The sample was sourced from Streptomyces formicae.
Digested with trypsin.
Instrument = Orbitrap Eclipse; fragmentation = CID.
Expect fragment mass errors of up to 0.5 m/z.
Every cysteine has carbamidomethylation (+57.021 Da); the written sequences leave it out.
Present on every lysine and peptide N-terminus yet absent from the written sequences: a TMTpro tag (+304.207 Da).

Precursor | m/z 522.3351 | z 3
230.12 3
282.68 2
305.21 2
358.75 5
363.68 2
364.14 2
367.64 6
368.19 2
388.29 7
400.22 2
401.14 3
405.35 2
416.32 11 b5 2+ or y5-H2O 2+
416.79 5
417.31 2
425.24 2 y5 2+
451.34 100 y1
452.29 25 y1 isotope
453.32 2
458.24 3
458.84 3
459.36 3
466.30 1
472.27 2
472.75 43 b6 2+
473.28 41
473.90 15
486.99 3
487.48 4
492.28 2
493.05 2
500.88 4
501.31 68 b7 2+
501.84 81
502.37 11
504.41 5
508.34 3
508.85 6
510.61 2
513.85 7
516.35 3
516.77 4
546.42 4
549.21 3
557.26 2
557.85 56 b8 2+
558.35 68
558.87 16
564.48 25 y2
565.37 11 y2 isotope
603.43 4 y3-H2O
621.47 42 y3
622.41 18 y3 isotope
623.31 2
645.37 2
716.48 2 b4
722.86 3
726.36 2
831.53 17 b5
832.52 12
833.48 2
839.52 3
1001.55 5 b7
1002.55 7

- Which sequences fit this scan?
  IQVADIGLK (99%)

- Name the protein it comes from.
  assimilatory sulfite reductase (ferredoxin) (J4032_10965, A0ABY3WN98), residues 480 to 488; the same sequence is also encoded elsewhere (other genes: 1).

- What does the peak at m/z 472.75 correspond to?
  The m/z 472.75 peak is b6 2+, meaning the first 6 residues (IQVADI), charge 2+.

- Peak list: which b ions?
  b4, b5, b6, b7 and b8.

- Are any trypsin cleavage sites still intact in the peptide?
  No missed cleavages.